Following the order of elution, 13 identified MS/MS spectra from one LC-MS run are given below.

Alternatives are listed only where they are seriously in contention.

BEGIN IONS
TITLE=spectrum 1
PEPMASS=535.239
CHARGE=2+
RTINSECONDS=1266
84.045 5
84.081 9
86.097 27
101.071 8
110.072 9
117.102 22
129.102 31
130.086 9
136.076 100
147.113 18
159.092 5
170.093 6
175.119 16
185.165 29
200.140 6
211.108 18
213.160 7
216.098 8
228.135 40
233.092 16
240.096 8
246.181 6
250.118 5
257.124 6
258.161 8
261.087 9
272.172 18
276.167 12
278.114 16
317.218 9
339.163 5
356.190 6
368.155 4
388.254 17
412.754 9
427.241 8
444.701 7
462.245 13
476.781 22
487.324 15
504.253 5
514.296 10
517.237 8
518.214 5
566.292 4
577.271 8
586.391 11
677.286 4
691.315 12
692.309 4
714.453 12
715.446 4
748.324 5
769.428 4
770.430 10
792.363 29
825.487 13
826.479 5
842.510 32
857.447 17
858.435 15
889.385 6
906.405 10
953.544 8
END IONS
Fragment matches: 175.12 (y1+), 276.17 (y2+), 462.25 (y3+), 577.27 (y4+), 691.32 (y5+), 792.36 (y6+), 906.41 (y7+), 278.11 (b2+), 889.39 (y7-NH3+), 444.70 (y7-H2O++), 261.09 (b2-NH3+), 250.12 (a2+), 136.08 (Y immonium), 159.09 (W immonium)
Best match: YNTNDWTR (0.99)
Mods: none; Chemical formula: C46H64N14O16; Bond coverage: 7 of 7; Species: Psylliodes chrysocephalus
Probable co-eluting peptide: VQQQVVAGIK (2+, m/z 535.32): 147.11 (y1+), 228.14 (b2+), 317.22 (y3+), 356.19 (b3+), 388.25 (y4+), 487.32 (y5+), 586.39 (y6+), 714.45 (y7+), 842.51 (y8+)

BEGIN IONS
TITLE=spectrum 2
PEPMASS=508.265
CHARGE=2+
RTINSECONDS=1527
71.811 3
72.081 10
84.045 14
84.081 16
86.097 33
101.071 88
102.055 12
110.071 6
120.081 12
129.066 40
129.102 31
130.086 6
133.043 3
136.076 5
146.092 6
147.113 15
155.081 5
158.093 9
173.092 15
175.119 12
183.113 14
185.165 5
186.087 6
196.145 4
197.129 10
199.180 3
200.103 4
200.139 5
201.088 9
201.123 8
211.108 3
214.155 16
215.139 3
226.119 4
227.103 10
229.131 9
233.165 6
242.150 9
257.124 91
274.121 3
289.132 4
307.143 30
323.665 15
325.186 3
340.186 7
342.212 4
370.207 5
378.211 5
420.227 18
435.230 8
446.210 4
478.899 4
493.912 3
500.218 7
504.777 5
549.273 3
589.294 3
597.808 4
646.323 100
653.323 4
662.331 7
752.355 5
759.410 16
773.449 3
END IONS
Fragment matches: 147.11 (y1+), 307.14 (y2+), 420.23 (y3+), 549.27 (y4+), 646.32 (y5+), 323.67 (y5++), 759.41 (y6+), 129.07 (b2+), 257.12 (b3+), 370.21 (b4+), 129.10 (y1-H2O+), 130.09 (y1-NH3+), 289.13 (y2-H2O+), 435.23 (y7-H2O++), 101.07 (a2+), 229.13 (a3+), 342.21 (a4+), 200.10 (internal AQ), 214.16 (internal QI-CO), 227.10 (internal PE), 242.15 (internal QI), 274.12 (internal IC[+57.0215]), 340.19 (internal IPE), 500.22 (internal PEIC[+57.0215]), 84.05 (E-H2O immonium), 84.08 (K-NH3 immonium), 86.10 (L/I immonium), 102.06 (E immonium), 133.04 (C(cam) immonium)
Best match: GAQIPEIC[+57.0215]K (0.99)
Mods: carbamidomethylation on C8; Chemical formula: C43H74N12O14S; Bond coverage: 7 of 8; Species: Psylliodes chrysocephalus

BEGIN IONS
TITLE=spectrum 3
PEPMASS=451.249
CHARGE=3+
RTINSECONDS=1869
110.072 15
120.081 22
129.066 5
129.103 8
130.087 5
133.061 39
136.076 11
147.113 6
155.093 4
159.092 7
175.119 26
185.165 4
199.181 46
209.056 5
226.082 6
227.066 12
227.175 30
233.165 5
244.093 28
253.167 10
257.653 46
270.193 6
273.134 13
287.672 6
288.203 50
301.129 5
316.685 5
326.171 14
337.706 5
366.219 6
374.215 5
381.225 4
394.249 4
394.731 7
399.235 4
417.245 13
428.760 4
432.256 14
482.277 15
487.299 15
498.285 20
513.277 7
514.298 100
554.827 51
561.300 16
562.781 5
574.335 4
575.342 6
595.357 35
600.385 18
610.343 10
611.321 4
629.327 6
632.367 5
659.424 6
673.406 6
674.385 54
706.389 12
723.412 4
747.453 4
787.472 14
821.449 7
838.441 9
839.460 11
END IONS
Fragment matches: 175.12 (y1+), 288.20 (y2+), 417.25 (y3+), 514.30 (y4+), 257.65 (y4++), 629.33 (y5+), 839.46 (y7+), 498.29 (y8++), 554.83 (y9++), 244.09 (b2+), 513.28 (b4+), 723.41 (b6+), 838.44 (b7+), 270.19 (y2-H2O+), 399.24 (y3-H2O+), 821.45 (y7-H2O+), 226.08 (b2-H2O+), 227.07 (b2-NH3+), 706.39 (b6-NH3+), 326.17 (internal PLD)
Best match: DQIRPLDPEIR (0.99)
Mods: none; Chemical formula: C58H98N18O19; Bond coverage: 8 of 10; Species: Psylliodes chrysocephalus
Probable co-eluting peptide: ILLESAVR (2+, m/z 450.78): 227.18 (b2+), 432.26 (y4+), 561.30 (y5+), 674.39 (y6+), 787.47 (y7+)

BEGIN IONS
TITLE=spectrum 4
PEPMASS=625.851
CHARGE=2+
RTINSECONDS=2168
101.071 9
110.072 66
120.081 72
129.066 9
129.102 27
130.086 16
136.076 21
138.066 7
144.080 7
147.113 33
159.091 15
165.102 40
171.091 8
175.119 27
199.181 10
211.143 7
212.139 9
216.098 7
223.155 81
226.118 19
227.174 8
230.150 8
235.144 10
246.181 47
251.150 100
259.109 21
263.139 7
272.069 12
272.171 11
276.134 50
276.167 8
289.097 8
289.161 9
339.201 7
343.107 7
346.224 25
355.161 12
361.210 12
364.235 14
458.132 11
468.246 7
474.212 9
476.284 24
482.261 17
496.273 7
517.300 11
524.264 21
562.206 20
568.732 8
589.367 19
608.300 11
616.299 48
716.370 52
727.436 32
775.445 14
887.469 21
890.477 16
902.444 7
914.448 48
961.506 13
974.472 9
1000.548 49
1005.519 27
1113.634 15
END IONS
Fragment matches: 147.11 (y1+), 246.18 (y2+), 361.21 (y3+), 517.30 (y5+), 727.44 (y7+), 887.47 (y8+), 1000.55 (y9+), 1113.63 (y10+), 251.15 (b2+), 364.24 (b3+), 524.26 (b4+), 1005.52 (b9+), 129.10 (y1-H2O+), 130.09 (y1-NH3+), 346.22 (b3-H2O+), 223.16 (a2+), 496.27 (a4+), 199.18 (internal LL-CO), 211.14 (internal PL), 227.17 (internal LL), 482.26 (internal PLGVD), 110.07 (H immonium)
Best match: HLLC[+57.0215]PLGVDVK (0.99)
Mods: carbamidomethylation on C4; Chemical formula: C56H95N15O15S; Bond coverage: 8 of 10; Species: Psylliodes chrysocephalus

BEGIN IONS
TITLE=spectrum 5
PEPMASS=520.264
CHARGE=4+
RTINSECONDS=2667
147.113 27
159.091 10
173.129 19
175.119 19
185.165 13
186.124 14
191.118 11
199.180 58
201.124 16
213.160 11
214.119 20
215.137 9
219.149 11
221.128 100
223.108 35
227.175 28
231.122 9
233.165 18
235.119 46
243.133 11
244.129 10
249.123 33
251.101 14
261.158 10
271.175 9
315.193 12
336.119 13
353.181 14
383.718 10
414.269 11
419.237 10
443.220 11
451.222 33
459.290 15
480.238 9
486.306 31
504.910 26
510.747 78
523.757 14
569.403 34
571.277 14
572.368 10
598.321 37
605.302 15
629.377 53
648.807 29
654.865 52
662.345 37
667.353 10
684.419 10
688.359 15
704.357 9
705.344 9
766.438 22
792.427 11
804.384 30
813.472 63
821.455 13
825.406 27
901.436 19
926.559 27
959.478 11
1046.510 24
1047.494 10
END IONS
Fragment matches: 147.11 (y1+), 486.31 (y4+), 688.36 (y6+), 959.48 (y9+), 480.24 (y9++), 1046.51 (y10+), 523.76 (y10++), 605.30 (y11++), 648.81 (y12++), 705.34 (y13++), 598.32 (b7+), 443.22 (y8-NH3++)
Best match: AGGIVEAAISYSGDVSDPNKK (0.90)
Mods: none; Chemical formula: C89H144N24O33; Bond coverage: 9 of 20; Species: Psylliodes chrysocephalus

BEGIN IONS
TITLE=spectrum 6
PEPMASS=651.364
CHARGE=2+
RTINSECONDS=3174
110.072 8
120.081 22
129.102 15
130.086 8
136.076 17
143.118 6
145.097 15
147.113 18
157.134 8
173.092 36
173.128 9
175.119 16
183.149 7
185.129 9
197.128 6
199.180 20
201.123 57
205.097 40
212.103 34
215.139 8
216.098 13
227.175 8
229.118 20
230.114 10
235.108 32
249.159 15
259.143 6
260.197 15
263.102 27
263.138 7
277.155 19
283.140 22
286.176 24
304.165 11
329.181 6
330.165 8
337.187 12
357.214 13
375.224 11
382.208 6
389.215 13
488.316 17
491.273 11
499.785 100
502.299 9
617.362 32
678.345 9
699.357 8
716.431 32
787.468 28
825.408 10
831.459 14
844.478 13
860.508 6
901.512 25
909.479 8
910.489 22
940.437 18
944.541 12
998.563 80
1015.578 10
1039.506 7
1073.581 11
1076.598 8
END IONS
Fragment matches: 175.12 (y1+), 488.32 (y4+), 617.36 (y5+), 716.43 (y6+), 787.47 (y7+), 901.51 (y8+), 998.56 (y9+), 499.79 (y9++), 205.10 (b2+), 304.17 (b3+), 491.27 (y9-NH3++), 283.14 (internal PNA), 330.17 (internal VET), 382.21 (internal VPNA), 120.08 (F immonium)
Best match: FGVPNAVETIVR (0.99)
Mods: none; Chemical formula: C59H96N16O17; Bond coverage: 8 of 11; Species: Psylliodes chrysocephalus

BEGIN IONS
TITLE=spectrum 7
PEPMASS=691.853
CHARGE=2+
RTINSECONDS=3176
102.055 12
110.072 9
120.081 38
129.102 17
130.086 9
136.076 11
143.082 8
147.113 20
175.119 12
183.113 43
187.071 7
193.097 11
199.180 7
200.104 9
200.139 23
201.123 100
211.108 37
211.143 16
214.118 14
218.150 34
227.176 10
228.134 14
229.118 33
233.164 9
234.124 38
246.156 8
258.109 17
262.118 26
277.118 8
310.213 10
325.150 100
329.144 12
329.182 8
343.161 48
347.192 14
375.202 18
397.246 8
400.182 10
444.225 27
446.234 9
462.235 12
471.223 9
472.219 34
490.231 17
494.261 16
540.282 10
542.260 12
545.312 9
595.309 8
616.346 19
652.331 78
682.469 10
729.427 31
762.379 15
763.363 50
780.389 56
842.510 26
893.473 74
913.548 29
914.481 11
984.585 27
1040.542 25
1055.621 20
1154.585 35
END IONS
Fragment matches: 147.11 (y1+), 218.15 (y2+), 347.19 (y3+), 494.26 (y4+), 595.31 (y5+), 652.33 (y6+), 780.39 (y7+), 893.47 (y8+), 1040.54 (y9+), 1154.59 (y10+), 229.12 (b2+), 343.16 (b3+), 490.23 (b4+), 129.10 (y1-H2O+), 130.09 (y1-NH3+), 200.14 (y2-H2O+), 329.18 (y3-H2O+), 762.38 (y7-H2O+), 763.36 (y7-NH3+), 211.11 (b2-H2O+), 325.15 (b3-H2O+), 472.22 (b4-H2O+), 102.06 (a1+), 201.12 (a2+), 462.24 (a4+), 214.12 (internal VN), 234.12 (internal NF-CO), 262.12 (internal NF), 277.12 (internal FE), 375.20 (internal NFL), 120.08 (F immonium)
Best match: EVNFLQGTFEAK (0.99)
Mods: none; Chemical formula: C63H95N15O20; Bond coverage: 10 of 11; Species: Psylliodes chrysocephalus

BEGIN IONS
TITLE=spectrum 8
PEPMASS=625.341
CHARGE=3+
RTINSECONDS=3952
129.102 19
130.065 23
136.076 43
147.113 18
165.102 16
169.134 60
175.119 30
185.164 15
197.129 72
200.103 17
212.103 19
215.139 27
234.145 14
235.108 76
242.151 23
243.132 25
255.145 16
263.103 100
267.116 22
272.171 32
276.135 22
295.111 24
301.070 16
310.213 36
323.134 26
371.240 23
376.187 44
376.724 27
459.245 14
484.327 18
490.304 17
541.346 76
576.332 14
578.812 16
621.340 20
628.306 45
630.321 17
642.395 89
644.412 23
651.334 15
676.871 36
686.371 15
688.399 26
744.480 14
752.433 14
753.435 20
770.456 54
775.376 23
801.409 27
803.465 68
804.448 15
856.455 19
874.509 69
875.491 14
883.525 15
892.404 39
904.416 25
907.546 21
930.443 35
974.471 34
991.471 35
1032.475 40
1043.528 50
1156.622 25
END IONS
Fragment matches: 175.12 (y1+), 272.17 (y2+), 371.24 (y3+), 484.33 (y4+), 541.35 (y5+), 642.40 (y6+), 770.46 (y7+), 892.40 (b8+), 991.47 (b9+), 255.15 (y2-NH3+), 752.43 (y7-H2O+), 753.44 (y7-NH3+), 376.72 (y7-H2O++), 323.13 (b3-H2O+), 630.32 (b6-H2O+), 310.21 (internal IVP), 651.33 (internal PPIDEV)
Best match: EPNPPIDEVIQTGIVPR (0.99)
Mods: none; Chemical formula: C83H136N22O27; Bond coverage: 9 of 16; Species: Psylliodes chrysocephalus

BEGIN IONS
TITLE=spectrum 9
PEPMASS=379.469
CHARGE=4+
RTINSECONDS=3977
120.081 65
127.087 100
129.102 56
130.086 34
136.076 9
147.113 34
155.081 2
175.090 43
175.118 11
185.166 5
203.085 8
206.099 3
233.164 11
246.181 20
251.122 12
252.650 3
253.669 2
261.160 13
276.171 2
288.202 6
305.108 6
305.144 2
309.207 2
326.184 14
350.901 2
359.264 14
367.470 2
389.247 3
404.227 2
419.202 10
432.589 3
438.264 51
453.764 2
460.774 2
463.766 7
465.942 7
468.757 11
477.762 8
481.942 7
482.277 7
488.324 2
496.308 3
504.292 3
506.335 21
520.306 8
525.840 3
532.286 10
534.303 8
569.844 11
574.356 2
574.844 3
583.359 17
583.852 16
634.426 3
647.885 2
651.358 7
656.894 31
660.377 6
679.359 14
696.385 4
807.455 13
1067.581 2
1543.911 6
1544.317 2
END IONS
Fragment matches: 147.11 (y1+), 246.18 (y2+), 359.26 (y3+), 506.34 (y4+), 253.67 (y4++), 634.43 (y5+), 525.84 (y8++), 350.90 (y8+++), 583.36 (y9++), 389.25 (y9+++), 656.89 (y10++), 438.26 (y10+++), 481.94 (y11+++), 203.09 (b2+), 129.10 (y1-H2O+), 130.09 (y1-NH3+), 488.32 (y4-H2O+), 309.21 (y5-NH3++), 574.36 (y9-H2O++), 574.84 (y9-NH3++), 647.89 (y10-H2O++), 175.09 (a2+), 233.16 (internal LF-CO), 261.16 (internal LF), 276.17 (internal FK), 419.20 (internal FDR), 532.29 (internal FDRL), 120.08 (F immonium), 482.28 (y11+++ isotope)
Best match: AMFDRLFKFLVK (0.99)
Mods: none; Chemical formula: C74H115N17O15S; Bond coverage: 9 of 11; Species: Psylliodes chrysocephalus

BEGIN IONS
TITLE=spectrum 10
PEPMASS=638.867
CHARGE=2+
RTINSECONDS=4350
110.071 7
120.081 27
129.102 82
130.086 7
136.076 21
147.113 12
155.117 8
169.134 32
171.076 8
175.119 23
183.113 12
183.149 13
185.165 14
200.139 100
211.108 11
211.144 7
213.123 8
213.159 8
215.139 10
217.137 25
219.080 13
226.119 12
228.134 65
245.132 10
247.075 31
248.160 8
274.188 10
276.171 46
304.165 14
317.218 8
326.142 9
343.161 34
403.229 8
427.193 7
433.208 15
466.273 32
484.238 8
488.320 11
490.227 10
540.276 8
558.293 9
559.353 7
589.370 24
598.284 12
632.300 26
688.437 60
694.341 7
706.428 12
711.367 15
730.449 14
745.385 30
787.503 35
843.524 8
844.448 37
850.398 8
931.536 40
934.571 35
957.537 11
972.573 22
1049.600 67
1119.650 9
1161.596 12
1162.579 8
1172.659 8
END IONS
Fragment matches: 175.12 (y1+), 488.32 (y4+), 589.37 (y5+), 688.44 (y6+), 787.50 (y7+), 934.57 (y8+), 1049.60 (y9+), 228.13 (b2+), 343.16 (b3+), 490.23 (b4+), 211.11 (b2-NH3+), 200.14 (a2+), 120.08 (F immonium)
Best match: NLDFVVTSLIR (0.99)
Mods: none; Chemical formula: C58H97N15O17; Bond coverage: 7 of 10; Species: Psylliodes chrysocephalus

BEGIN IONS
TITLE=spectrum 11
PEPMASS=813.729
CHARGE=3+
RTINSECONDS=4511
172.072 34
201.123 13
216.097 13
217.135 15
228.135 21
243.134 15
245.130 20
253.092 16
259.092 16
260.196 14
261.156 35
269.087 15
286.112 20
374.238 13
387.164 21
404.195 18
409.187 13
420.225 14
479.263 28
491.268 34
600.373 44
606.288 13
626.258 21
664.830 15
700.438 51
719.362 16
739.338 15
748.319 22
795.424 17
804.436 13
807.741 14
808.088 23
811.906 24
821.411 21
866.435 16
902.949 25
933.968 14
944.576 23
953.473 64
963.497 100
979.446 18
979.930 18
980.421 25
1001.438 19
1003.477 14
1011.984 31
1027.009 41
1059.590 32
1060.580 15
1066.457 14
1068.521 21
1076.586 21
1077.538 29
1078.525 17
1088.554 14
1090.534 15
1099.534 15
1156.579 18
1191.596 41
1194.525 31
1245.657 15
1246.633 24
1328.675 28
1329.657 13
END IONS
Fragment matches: 260.20 (y2+), 420.23 (y3+), 491.27 (y4+), 606.29 (y5+), 719.36 (y6+), 866.44 (y7+), 963.50 (y8+), 1076.59 (y9+), 1191.60 (y10+), 1328.68 (y11+), 664.83 (y11++), 821.41 (y14++), 902.95 (y15++), 953.47 (y16++), 1027.01 (y17++), 1077.54 (y18++), 172.07 (b2+), 286.11 (b3+), 387.16 (b4+), 1068.52 (y18-H2O++), 269.09 (b3-NH3+), 980.42 (b9-H2O+), 216.10 (internal NT), 245.13 (internal PF), 253.09 (internal HD), 479.26 (internal LHDL)
Best match: NGNTFTYEALHDLPFLDAC[+57.0215]LK (0.99)
Mods: carbamidomethylation on C19; Chemical formula: C110H163N27O34S; Bond coverage: 16 of 20; Species: Psylliodes chrysocephalus

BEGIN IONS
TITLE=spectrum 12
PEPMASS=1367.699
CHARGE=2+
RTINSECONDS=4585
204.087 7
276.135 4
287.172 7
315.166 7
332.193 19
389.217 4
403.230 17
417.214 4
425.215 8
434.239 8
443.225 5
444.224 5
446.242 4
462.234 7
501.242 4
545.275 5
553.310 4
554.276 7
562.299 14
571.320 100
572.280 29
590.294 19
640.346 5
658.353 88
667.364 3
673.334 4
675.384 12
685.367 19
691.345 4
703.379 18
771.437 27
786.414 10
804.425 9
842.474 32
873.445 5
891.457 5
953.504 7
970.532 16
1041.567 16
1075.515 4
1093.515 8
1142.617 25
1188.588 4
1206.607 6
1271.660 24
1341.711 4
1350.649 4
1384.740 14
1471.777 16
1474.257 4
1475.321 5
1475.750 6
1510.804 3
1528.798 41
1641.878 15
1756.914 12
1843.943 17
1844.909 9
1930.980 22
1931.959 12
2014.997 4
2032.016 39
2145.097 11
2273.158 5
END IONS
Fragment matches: 332.19 (y3+), 403.23 (y4+), 571.32 (y6+), 658.35 (y7+), 771.44 (y8+), 842.47 (y9+), 970.53 (y10+), 1041.57 (y11+), 1142.62 (y12+), 1271.66 (y13+), 1384.74 (y14+), 1471.78 (y15+), 1528.80 (y16+), 1641.88 (y17+), 1756.91 (y18+), 1843.94 (y19+), 1930.98 (y20+), 2032.02 (y21+), 2145.10 (y22+), 2273.16 (y24+), 315.17 (b4+), 462.23 (b5+), 590.29 (b7+), 703.38 (b8+), 804.43 (b9+), 891.46 (b10+), 1093.52 (b12+), 1206.61 (b13+), 1350.65 (b15+), 640.35 (y7-H2O+), 953.50 (y10-NH3+), 2015.00 (y21-NH3+), 444.22 (b5-H2O+), 501.24 (b6-H2O+), 572.28 (b7-H2O+), 685.37 (b8-H2O+), 786.41 (b9-H2O+), 873.45 (b10-H2O+), 1075.52 (b12-H2O+), 1188.59 (b13-H2O+), 287.17 (a4+), 434.24 (a5+), 562.30 (a7+), 675.38 (a8+), 276.14 (internal FGA), 389.22 (internal LFGA), 425.22 (internal PAAGQ)
Best match: GSGLFGAITSSDLGSLETAQALSPAAGQK (0.99)
Mods: none; Chemical formula: C117H192N32O43; Bond coverage: 21 of 28; Species: Psylliodes chrysocephalus

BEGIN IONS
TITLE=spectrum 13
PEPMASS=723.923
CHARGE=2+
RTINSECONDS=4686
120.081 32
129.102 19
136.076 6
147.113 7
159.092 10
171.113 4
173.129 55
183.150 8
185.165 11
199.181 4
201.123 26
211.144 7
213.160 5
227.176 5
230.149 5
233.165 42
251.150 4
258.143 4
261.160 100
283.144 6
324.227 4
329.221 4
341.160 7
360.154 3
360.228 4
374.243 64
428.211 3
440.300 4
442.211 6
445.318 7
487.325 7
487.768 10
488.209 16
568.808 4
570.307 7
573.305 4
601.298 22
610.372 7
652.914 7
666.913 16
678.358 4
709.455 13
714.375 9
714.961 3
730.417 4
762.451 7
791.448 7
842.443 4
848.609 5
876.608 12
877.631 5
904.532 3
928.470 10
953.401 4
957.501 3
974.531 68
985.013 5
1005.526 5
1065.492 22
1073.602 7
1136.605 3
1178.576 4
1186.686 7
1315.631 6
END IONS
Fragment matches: 147.11 (y1+), 487.33 (y4+), 762.45 (y6+), 974.53 (y8+), 487.77 (y8++), 261.16 (b2+), 374.24 (b3+), 1073.60 (b9+), 1186.69 (b10+), 129.10 (y1-H2O+), 957.50 (y8-NH3+), 233.17 (a2+), 185.17 (internal LV-CO), 199.18 (internal LL-CO), 213.16 (internal LV), 227.18 (internal LL), 360.15 (internal PDF), 601.30 (internal PDFQI), 120.08 (F immonium)
Best match: FLLVPDFQIINK (0.99)
Mods: none; Chemical formula: C71H111N15O17; Bond coverage: 8 of 11; Species: Psylliodes chrysocephalus

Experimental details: Species: Psylliodes chrysocephalus. Experimental condition: material: whole body, adult females (pool of 4). The proteins were cleaved with trypsin. Which instrument and fragmentation? Q Exactive and HCD.